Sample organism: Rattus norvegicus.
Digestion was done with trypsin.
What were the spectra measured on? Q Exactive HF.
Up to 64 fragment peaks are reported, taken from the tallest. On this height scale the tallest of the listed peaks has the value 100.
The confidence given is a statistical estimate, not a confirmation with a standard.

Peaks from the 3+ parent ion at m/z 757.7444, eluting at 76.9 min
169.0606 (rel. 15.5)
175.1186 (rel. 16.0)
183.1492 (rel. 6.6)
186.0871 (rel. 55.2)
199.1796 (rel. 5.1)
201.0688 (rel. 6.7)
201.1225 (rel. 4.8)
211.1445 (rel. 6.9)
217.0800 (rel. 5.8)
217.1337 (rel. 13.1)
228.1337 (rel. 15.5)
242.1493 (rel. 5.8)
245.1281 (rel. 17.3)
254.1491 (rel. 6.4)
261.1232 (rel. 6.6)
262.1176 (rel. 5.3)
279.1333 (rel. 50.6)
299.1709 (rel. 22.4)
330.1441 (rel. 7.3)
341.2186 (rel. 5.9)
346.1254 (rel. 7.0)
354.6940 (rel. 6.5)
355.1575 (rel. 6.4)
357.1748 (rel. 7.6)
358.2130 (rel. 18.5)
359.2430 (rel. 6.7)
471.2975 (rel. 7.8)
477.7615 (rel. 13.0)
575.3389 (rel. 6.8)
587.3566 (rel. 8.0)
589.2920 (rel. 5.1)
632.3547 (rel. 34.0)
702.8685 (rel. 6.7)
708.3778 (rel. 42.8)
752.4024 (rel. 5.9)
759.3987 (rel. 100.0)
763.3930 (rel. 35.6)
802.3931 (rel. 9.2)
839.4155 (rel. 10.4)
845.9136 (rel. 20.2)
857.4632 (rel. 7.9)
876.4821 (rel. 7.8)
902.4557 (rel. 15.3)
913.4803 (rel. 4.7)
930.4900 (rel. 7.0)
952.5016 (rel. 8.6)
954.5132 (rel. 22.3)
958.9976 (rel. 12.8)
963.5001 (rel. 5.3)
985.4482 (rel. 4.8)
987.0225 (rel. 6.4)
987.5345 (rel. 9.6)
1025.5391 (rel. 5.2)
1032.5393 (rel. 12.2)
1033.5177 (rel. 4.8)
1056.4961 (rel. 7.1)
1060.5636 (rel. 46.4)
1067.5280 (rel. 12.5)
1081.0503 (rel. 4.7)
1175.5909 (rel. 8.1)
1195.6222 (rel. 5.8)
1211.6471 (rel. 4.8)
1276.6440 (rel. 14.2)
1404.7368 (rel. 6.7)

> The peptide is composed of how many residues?
It contains 21 residues.

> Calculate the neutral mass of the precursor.
2270.211 Da, obtained as 3 × (m/z − 1.00728).

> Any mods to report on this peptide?
No, nothing to report.

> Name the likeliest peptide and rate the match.
GQILNLEVKTDPSIMGGMIVR
Conf.: very high

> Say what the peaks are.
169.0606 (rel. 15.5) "b2-NH3"
175.1186 (rel. 16.0) "y1"
183.1492 (rel. 6.6) "?"
186.0871 (rel. 55.2) "b2"
199.1796 (rel. 5.1) "?"
201.0688 (rel. 6.7) "?"
201.1225 (rel. 4.8) "?"
211.1445 (rel. 6.9) "?"
217.0800 (rel. 5.8) "?"
217.1337 (rel. 13.1) "?"
228.1337 (rel. 15.5) "?"
242.1493 (rel. 5.8) "?"
245.1281 (rel. 17.3) "?"
254.1491 (rel. 6.4) "?"
261.1232 (rel. 6.6) "?"
262.1176 (rel. 5.3) "?"
279.1333 (rel. 50.6) "?"
299.1709 (rel. 22.4) "b3"
330.1441 (rel. 7.3) "?"
341.2186 (rel. 5.9) "internal-ILN"
346.1254 (rel. 7.0) "?"
354.6940 (rel. 6.5) "?"
355.1575 (rel. 6.4) "?"
357.1748 (rel. 7.6) "internal-NLE"
358.2130 (rel. 18.5) "?"
359.2430 (rel. 6.7) "?"
471.2975 (rel. 7.8) "?"
477.7615 (rel. 13.0) "?"
575.3389 (rel. 6.8) "y5"
587.3566 (rel. 8.0) "?"
589.2920 (rel. 5.1) "?"
632.3547 (rel. 34.0) "y6"
702.8685 (rel. 6.7) "y13^2"
708.3778 (rel. 42.8) "?"
752.4024 (rel. 5.9) "y14^2"
759.3987 (rel. 100.0) "?"
763.3930 (rel. 35.6) "y7"
802.3931 (rel. 9.2) "?"
839.4155 (rel. 10.4) "?"
845.9136 (rel. 20.2) "?"
857.4632 (rel. 7.9) "?"
876.4821 (rel. 7.8) "y8"
902.4557 (rel. 15.3) "?"
913.4803 (rel. 4.7) "?"
930.4900 (rel. 7.0) "y17^2"
952.5016 (rel. 8.6) "?"
954.5132 (rel. 22.3) "?"
958.9976 (rel. 12.8) "?"
963.5001 (rel. 5.3) "y9"
985.4482 (rel. 4.8) "?"
987.0225 (rel. 6.4) "y18^2"
987.5345 (rel. 9.6) "?"
1025.5391 (rel. 5.2) "?"
1032.5393 (rel. 12.2) "?"
1033.5177 (rel. 4.8) "?"
1056.4961 (rel. 7.1) "?"
1060.5636 (rel. 46.4) "y10"
1067.5280 (rel. 12.5) "?"
1081.0503 (rel. 4.7) "?"
1175.5909 (rel. 8.1) "y11"
1195.6222 (rel. 5.8) "?"
1211.6471 (rel. 4.8) "b11"
1276.6440 (rel. 14.2) "y12"
1404.7368 (rel. 6.7) "y13"
Another precursor seems to contribute: IPFLLSGTSYKDLMPHDLAR (3+), giving b2 211.1445, b3 358.2130, b4 471.2975, y6 708.3778, y7 839.4155, y8 952.5016, y9 1067.5280, y10 1195.6222